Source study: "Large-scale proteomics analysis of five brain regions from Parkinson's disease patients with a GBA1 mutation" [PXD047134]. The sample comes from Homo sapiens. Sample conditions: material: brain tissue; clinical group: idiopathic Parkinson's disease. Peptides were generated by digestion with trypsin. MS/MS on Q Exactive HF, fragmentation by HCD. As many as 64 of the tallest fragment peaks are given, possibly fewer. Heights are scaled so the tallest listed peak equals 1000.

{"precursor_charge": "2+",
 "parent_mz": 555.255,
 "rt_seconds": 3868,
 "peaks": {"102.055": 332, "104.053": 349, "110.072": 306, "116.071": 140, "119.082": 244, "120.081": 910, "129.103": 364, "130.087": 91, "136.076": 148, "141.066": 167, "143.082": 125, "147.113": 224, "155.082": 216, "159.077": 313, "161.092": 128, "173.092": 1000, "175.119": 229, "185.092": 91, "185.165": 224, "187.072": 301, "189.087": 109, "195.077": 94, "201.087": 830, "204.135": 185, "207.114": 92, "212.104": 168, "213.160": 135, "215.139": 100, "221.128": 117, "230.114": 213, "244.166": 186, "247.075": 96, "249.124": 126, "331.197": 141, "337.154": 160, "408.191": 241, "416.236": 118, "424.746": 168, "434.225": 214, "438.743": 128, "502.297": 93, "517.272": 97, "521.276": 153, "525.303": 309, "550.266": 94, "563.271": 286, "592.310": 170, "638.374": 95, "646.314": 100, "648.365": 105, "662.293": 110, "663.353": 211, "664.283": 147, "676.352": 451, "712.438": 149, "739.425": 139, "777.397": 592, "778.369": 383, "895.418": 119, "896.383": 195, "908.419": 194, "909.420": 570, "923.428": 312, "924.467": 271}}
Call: AEMDAAIASCK (very high, 99%)
Mods: none
Chemical formula: C44H76N12O17S2
Calculated monoisotopic mass: 1108.4893 Da
Bonds covered: 8 of 10
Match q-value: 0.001
Neutral mass: 1108.495 Da
Explained peaks:
a(2)	173.092
b(2)	201.087
y(9)	909.420
y(8)	778.369
y(1)-H2O	129.103
M immonium	104.053
E immonium	102.055
y(4)	408.191
y(1)	147.113
y(7)	663.353
y(6)	592.310
y(3)	337.154
y(5)	521.276
y(7)-NH3	646.314
y(1)-NH3	130.087